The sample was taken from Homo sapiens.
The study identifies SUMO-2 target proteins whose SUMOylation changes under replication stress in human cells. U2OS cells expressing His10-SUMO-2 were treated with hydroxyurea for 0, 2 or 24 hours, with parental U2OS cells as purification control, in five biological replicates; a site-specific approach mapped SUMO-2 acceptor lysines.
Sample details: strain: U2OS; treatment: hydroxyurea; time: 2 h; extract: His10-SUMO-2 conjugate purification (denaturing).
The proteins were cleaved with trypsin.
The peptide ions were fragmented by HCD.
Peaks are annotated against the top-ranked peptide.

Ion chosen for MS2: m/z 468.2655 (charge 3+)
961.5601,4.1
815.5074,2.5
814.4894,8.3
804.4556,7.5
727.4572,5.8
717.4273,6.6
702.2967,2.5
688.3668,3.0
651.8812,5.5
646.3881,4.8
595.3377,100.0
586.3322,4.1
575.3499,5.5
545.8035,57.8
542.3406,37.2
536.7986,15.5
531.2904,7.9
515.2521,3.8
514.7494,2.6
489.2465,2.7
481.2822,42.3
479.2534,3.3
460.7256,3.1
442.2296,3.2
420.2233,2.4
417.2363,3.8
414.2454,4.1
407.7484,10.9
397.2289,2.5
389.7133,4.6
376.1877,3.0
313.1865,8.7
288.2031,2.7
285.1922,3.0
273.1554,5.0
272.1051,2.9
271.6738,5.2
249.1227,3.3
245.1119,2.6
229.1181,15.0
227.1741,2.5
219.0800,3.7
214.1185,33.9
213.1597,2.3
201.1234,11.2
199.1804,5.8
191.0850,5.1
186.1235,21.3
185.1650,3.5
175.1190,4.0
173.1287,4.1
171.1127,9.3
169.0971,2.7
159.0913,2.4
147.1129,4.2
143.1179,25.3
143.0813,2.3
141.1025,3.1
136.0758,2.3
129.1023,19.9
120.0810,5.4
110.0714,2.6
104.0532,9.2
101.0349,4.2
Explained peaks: y1 147.1129; y5 542.3406; y5^2+ 271.6738; y7 727.4572; y8 814.4894; y8^2+ 407.7484; y9 961.5601; y9^2+ 481.2822; y10^2+ 545.8035; y11^2+ 595.3377; y11^3+ 397.2289; y12^2+ 651.8812; b1 101.0349; b2 214.1185; b3 313.1865; b4 442.2296; y1-18 129.1023; y10-18^2+ 536.7986; y11-18^2+ 586.3322; a2 186.1235; a3 285.1922; int. PA-28 141.1025; int. AA 143.0813; int. PA 169.0971; int. IV-28 185.1650; int. VE-28 201.1234; int. IV 213.1597; int. VE 229.1181; int. SGK 273.1554; int. VEF 376.1877; int. FSGK 420.2233; imm F 120.0810
Putative IDs:
- (+43.01)-GIVEFSGKPAARK (very strong, 99%)
Modified residues: carbamylation on the N-terminus
Elemental formula: C62H103N19O18
Theoretical neutral mass: 1401.7728 Da
Intensity explained: 74%
Neutral mass: 1401.775 Da
Order taken from the database: G7-K8, P9-R12